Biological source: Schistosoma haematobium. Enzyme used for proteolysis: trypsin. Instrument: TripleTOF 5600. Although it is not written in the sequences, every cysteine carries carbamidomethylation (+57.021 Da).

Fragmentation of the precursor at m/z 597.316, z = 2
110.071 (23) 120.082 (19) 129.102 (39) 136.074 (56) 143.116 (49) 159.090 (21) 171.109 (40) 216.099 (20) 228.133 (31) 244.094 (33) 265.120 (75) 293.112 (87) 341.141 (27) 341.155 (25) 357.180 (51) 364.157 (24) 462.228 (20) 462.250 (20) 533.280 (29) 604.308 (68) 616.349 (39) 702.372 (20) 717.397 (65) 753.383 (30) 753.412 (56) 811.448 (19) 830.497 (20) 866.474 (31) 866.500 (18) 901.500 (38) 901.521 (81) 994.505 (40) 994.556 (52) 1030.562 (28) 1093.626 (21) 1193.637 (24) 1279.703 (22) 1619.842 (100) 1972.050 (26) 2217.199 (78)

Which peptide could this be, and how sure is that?
YEALIAAWEK (0.99)

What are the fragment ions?
b(2) = 293.112, y(8) = 901.521, a(2) = 265.120, y(5) = 604.308, y(6) = 717.397, immonium Y = 136.074, y(1)-H2O = 129.102, y(4) = 533.280, y(9) = 1030.562, b(3) = 364.157, immonium W = 159.090, y(7) = 830.497, y(3) = 462.228

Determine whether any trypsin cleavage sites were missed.
No missed sites.

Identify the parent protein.
Spectrin alpha chain, non-erythrocytic 1, variant 2 (SPTAN1_2, A0A922LYJ8), residues 349 to 358; the same sequence is also encoded elsewhere (other genes: 1).